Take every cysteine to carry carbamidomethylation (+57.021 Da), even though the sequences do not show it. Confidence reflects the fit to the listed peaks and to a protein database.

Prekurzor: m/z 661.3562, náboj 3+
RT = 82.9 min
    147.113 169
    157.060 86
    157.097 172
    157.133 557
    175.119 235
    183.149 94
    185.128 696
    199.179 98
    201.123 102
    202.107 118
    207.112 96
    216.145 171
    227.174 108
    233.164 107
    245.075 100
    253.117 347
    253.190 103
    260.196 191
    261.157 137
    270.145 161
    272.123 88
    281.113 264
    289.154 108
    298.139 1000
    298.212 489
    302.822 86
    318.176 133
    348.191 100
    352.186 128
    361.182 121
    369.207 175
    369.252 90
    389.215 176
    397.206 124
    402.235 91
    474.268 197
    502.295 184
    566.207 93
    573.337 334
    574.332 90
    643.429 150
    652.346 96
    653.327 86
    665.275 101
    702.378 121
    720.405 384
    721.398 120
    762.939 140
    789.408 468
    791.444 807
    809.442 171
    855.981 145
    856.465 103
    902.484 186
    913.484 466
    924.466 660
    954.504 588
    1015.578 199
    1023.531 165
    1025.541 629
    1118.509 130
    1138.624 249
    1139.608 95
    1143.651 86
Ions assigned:
y1 +R 175.12
y3 +GE 361.18
y4 +I 474.27
y5 +V 573.34
y6 +E 702.38
y7 +S 789.41
y8 +I 902.48
y9 +L 1015.58
y14^2 762.94
y15^2 +G 791.44
y16^2 +E 855.98
y17^2 +D 913.48
b2 +GV 157.10
b3 +D 272.12
y18-NH3^2 954.50
Putative peptide: GVDEGPNGLKLISEVIGER
Conf.: 99%
Modified residues: none; Chemical formula: C85H144N24O30; Intensity explained: 30%; From protein: Glycerol-3-phosphate dehydrogenase [NAD(+)], cytoplasmic (Gpd1, P13707); Position in protein: 121-139; Organism: Mus musculus; Precursor neutral mass: 1981.047 Da
Likely co-fragmented peptide: ALLAYAFALAGNK, charge 2, m/z 661.88; its peaks: y1 147.11, b2 185.13, y2 261.16, b3 298.21, y3 318.18, y4 389.22, y5 502.30, y7 720.41, y10 1025.54, y11 1138.62

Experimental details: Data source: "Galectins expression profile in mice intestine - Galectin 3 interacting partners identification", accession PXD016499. Sampled organism(s): Mus musculus. Proteolysis was carried out with trypsin. MS2 fragmentation method: HCD.